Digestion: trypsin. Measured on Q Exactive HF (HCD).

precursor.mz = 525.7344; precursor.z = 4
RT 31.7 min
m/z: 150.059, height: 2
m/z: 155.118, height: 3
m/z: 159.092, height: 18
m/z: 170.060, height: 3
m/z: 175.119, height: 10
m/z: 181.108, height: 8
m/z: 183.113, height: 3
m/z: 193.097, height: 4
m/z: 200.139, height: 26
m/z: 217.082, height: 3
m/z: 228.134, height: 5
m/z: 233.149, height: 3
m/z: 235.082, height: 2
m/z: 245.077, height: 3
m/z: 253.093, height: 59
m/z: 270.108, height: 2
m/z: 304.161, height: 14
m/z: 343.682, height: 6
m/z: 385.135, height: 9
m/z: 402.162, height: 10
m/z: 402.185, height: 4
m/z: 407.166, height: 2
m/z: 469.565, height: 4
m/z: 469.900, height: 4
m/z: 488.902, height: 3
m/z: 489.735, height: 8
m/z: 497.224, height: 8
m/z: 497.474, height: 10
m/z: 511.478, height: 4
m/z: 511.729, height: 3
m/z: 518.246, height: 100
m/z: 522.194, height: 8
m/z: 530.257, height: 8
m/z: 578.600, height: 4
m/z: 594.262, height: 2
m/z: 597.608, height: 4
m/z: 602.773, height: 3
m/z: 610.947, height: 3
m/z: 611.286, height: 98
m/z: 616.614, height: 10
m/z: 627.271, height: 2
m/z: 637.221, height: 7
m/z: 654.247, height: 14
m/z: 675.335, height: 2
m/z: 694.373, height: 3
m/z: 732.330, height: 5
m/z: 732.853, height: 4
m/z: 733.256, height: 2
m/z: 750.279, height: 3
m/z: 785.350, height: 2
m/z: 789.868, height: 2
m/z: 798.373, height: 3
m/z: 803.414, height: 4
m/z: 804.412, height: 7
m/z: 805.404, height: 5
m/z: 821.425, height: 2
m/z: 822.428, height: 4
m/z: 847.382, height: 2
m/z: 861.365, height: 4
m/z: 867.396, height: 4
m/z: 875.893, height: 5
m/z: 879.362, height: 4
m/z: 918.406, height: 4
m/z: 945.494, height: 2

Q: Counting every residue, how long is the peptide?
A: 16 amino acid residues.

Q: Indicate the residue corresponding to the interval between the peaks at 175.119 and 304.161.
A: Delta = 129.042; match: glutamate (E) (residue mass 129.043).

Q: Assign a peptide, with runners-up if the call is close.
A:
1. HDPGDDK[GG]WGYERPEER 99%

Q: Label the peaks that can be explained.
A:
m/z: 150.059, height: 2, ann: ?
m/z: 155.118, height: 3, ann: ?
m/z: 159.092, height: 18, ann: Imm-W
m/z: 170.060, height: 3, ann: ?
m/z: 175.119, height: 10, ann: y1
m/z: 181.108, height: 8, ann: ?
m/z: 183.113, height: 3, ann: ?
m/z: 193.097, height: 4, ann: ?
m/z: 200.139, height: 26, ann: ?
m/z: 217.082, height: 3, ann: ?
m/z: 228.134, height: 5, ann: ?
m/z: 233.149, height: 3, ann: ?
m/z: 235.082, height: 2, ann: b2-H2O
m/z: 245.077, height: 3, ann: ?
m/z: 253.093, height: 59, ann: b2
m/z: 270.108, height: 2, ann: internal DPG
m/z: 304.161, height: 14, ann: y2
m/z: 343.682, height: 6, ann: y5++
m/z: 385.135, height: 9, ann: internal DPGD
m/z: 402.162, height: 10, ann: ?
m/z: 402.185, height: 4, ann: ?
m/z: 407.166, height: 2, ann: b4
m/z: 469.565, height: 4, ann: ?
m/z: 469.900, height: 4, ann: ?
m/z: 488.902, height: 3, ann: ?
m/z: 489.735, height: 8, ann: y7++
m/z: 497.224, height: 8, ann: ?
m/z: 497.474, height: 10, ann: ?
m/z: 511.478, height: 4, ann: ?
m/z: 511.729, height: 3, ann: ?
m/z: 518.246, height: 100, ann: y8++
m/z: 522.194, height: 8, ann: b5
m/z: 530.257, height: 8, ann: y4
m/z: 578.600, height: 4, ann: ?
m/z: 594.262, height: 2, ann: ?
m/z: 597.608, height: 4, ann: ?
m/z: 602.773, height: 3, ann: y9-NH3++
m/z: 610.947, height: 3, ann: ?
m/z: 611.286, height: 98, ann: y9++
m/z: 616.614, height: 10, ann: y14+++
m/z: 627.271, height: 2, ann: internal PGDDK[GG]
m/z: 637.221, height: 7, ann: b6
m/z: 654.247, height: 14, ann: ?
m/z: 675.335, height: 2, ann: ?
m/z: 694.373, height: 3, ann: ?
m/z: 732.330, height: 5, ann: ?
m/z: 732.853, height: 4, ann: ?
m/z: 733.256, height: 2, ann: ?
m/z: 750.279, height: 3, ann: ?
m/z: 785.350, height: 2, ann: ?
m/z: 789.868, height: 2, ann: y11++
m/z: 798.373, height: 3, ann: y6-NH3
m/z: 803.414, height: 4, ann: ?
m/z: 804.412, height: 7, ann: ?
m/z: 805.404, height: 5, ann: ?
m/z: 821.425, height: 2, ann: ?
m/z: 822.428, height: 4, ann: ?
m/z: 847.382, height: 2, ann: y12++
m/z: 861.365, height: 4, ann: ?
m/z: 867.396, height: 4, ann: ?
m/z: 875.893, height: 5, ann: y13++
m/z: 879.362, height: 4, ann: b7
m/z: 918.406, height: 4, ann: ?
m/z: 945.494, height: 2, ann: ?

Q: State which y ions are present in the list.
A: y1, y2, y4, y5, y7, y8, y9, y11, y12, y13 and y14.

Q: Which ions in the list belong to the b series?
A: b2, b4, b5, b6 and b7.

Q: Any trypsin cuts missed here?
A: The peptide contains none.